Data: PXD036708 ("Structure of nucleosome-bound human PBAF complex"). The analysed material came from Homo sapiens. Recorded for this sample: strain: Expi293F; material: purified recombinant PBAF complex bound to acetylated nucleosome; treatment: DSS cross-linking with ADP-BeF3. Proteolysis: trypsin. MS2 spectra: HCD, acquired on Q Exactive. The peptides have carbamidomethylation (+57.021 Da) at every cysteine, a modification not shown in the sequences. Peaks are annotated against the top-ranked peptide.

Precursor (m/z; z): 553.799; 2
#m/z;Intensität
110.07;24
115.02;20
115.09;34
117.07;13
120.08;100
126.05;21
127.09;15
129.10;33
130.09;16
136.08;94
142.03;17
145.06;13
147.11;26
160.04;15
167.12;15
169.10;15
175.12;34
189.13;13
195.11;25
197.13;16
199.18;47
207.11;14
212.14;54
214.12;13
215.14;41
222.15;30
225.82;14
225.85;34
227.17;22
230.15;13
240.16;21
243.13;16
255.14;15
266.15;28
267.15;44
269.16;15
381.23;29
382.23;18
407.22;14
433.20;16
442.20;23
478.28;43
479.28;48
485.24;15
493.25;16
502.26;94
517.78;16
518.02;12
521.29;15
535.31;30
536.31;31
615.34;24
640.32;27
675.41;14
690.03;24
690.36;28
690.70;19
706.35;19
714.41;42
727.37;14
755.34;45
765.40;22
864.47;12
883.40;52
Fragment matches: y1 147.11, y6 765.40, y7 864.47, b2 243.13, y1-18 129.10, y1-17 130.09, y2-64 230.15, a2 215.14
Peptide matches: {"ELVNMILM[Oxidation]K": "more likely than not", "ELVNM[Oxidation]ILMK": "less likely"}
The site of the modification is ambiguous.